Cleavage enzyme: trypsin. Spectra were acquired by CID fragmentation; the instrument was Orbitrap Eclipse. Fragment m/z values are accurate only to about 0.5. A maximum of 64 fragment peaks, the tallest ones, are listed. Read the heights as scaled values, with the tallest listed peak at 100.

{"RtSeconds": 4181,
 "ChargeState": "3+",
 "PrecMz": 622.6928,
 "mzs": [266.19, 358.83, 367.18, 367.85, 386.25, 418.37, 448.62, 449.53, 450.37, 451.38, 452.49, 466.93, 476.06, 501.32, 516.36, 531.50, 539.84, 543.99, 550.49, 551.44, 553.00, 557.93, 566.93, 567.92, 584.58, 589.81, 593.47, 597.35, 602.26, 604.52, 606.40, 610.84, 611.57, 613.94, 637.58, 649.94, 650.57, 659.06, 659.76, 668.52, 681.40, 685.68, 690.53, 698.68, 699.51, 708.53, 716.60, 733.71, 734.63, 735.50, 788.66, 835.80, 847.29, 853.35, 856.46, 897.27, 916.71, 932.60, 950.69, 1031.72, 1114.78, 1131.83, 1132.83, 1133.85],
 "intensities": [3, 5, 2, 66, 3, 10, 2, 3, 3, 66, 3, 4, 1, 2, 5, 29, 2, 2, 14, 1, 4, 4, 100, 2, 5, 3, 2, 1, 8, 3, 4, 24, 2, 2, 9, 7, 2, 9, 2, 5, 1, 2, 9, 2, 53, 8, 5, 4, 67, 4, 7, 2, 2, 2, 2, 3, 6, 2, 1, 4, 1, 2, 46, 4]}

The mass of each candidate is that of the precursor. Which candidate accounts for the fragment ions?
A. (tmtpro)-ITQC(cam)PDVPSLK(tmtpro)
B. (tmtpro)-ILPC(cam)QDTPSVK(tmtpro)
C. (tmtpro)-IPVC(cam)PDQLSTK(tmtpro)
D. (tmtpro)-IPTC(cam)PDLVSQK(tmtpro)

(tmtpro)-ILPC(cam)QDTPSVK(tmtpro), choice B.

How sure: confident, 99%
Ions assigned: 451.38 (y1), 550.49 (y2), 637.58 (y3), 734.63 (y4), 367.85 (y4^2+), 950.69 (y6), 668.52 (y9^2+), 531.50 (b2), 788.66 (b4), 916.71 (b5), 1031.72 (b6), 516.36 (b6^2+), 1132.83 (b7), 566.93 (b7^2+), 659.06 (b9^2+), 708.53 (b10^2+), 466.93 (y6-H2O^2+), 610.84 (y8-H2O^2+), 557.93 (b7-H2O^2+), 649.94 (b9-H2O^2+), 699.51 (b10-H2O^2+), 418.37 (b1 or y5^2+), 452.49 (y1 isotope), 551.44 (y2 isotope), 735.50 (y4 isotope), 1133.85 (b7 isotope)